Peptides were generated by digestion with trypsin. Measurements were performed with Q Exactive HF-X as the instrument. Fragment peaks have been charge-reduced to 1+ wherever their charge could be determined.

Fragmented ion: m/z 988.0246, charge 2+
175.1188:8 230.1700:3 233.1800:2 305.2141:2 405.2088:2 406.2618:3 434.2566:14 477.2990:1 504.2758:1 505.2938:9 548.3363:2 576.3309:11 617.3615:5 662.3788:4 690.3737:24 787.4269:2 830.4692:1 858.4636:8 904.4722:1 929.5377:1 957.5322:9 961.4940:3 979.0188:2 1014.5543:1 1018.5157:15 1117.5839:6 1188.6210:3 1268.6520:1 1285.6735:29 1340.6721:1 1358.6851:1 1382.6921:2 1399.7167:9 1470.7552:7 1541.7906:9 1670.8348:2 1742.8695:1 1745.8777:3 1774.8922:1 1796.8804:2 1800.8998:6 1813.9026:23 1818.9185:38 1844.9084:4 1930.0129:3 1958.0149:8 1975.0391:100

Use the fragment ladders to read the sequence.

The precursor m/z of 988.0246 at charge 2+ translates to a neutral mass of 1974.035 Da.

y ladder as read from the C-terminus, with water plus a proton (19.018) as the base:
y1 175.1188: +156.1010 = R
y3 405.2088: +230.0900 = a gap consistent with E + T, or M + V
y4 504.2758: +99.0670 = V
y5 617.3615: +113.0857 = L/I
y(n) 904.4722: +287.1107 = a gap consistent with T + W
y(n) 961.4940: +57.0218 = G
y(n) 1018.5157: +57.0217 = G
y(n) 1117.5839: +99.0682 = V
y(n) 1188.6210: +71.0371 = A
y(n) 1285.6735: +97.0525 = P
y(n) 1399.7167: +114.0432 = N
y(n) 1470.7552: +71.0385 = A
y(n) 1541.7906: +71.0354 = A
Gap from the last y ion to MH+: 433.25 = E with the terminal +304.21

b series from the N-terminal end, starting value H+ (1.007):
b1 434.2566: +433.2493 = E with the terminal +304.21
b2 505.2938: +71.0372 = A
b3 576.3309: +71.0371 = A
b4 690.3737: +114.0428 = N
b5 787.4269: +97.0532 = P
b6 858.4636: +71.0367 = A
b7 957.5322: +99.0686 = V
b8 1014.5543: +57.0221 = G
b(n) 1358.6851: +344.1308 = unidentified residues

Result: [TMTpro]-EAANPAVGG[gap 287.1107]LV[gap 230.0900]R, incomplete where a mass is shown. Each L may be isoleucine.

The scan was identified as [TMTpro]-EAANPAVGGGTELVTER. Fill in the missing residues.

287.1107: GTE, 287.112 by calculation
230.0900: TE, 230.090 by calculation
Whole peptide: calculated 1974.034 Da, measured 1974.035.

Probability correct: 99%
Matched peaks:
1975.0391	precursor
1285.6735	y13
690.3737	b4
1018.5157	y10
434.2566	b1
576.3309	b3
1541.7906	y16
1399.7167	y14
505.2938	b2
957.5322	b7
858.4636	b6
175.1188	y1
1470.7552	y15
1117.5839	y11
617.3615	y5
662.3788	a4
961.4940	y9
1188.6210	y12
406.2618	a1
979.0188	precursor-H2O++
405.2088	y3
305.2141	whole tag
1382.6921	y14-NH3
548.3363	a3
787.4269	b5
929.5377	a7
1014.5543	b8
477.2990	a2
1358.6851	b12
830.4692	a6
1340.6721	b12-H2O
504.2758	y4
904.4722	y8
1268.6520	y13-NH3